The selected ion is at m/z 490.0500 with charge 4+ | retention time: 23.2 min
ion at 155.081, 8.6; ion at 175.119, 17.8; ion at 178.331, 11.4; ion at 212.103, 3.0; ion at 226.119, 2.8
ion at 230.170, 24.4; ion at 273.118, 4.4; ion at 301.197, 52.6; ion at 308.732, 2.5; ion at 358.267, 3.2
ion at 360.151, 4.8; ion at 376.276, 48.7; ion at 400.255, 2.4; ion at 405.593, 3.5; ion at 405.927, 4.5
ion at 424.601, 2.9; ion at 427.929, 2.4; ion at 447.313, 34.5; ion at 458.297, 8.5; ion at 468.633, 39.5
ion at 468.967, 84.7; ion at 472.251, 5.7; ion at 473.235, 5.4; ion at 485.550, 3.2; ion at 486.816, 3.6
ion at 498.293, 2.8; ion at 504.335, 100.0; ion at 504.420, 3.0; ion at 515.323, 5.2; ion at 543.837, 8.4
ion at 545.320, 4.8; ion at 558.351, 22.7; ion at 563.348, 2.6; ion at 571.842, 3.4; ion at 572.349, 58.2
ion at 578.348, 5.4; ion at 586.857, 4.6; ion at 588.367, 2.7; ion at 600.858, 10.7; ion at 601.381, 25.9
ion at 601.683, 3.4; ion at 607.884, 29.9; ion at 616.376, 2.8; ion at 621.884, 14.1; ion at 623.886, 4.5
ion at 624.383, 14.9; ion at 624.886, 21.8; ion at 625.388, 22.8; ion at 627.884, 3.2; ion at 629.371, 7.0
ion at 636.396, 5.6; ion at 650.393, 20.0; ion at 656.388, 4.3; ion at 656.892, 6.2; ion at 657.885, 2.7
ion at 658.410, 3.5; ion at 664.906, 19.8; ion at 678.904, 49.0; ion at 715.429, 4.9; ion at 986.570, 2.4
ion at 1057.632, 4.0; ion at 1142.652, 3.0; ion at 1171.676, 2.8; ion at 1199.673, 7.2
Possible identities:
1. K(+229.16)K(+229.16)EAGGGGVGGPGAK(+229.16), probability 0.70
2. (+229.16)-KK(+229.16)EAGGGGVGGPGAK(+229.16), probability 0.25
The doubt is over which residue is modified.
From protein: SERPINE1 mRNA-binding protein 1 (SERBP1, Q8NC51) | Residues: 38-52 | Taxon: Homo sapiens
Fragment assignments (best match):
155.081 GP internal
212.103 GGP internal
226.119 PGA internal
230.170 tag ion
301.197 y4++
358.267 b2++
376.276 y1
447.313 y2
485.550 p-H2O++++
486.816 b5++
504.335 y3
515.323 b6++
543.837 b7++
563.348 b8-H2O++
572.349 b8++
601.381 y4
621.884 b9++
650.393 b10++
658.410 y5
678.904 b11++
715.429 y6

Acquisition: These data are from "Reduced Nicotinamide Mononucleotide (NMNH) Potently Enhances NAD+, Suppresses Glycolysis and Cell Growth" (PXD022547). The sample analysed here came from Homo sapiens. Protein digestion was performed with trypsin. Acquired on Orbitrap Fusion Lumos with HCD.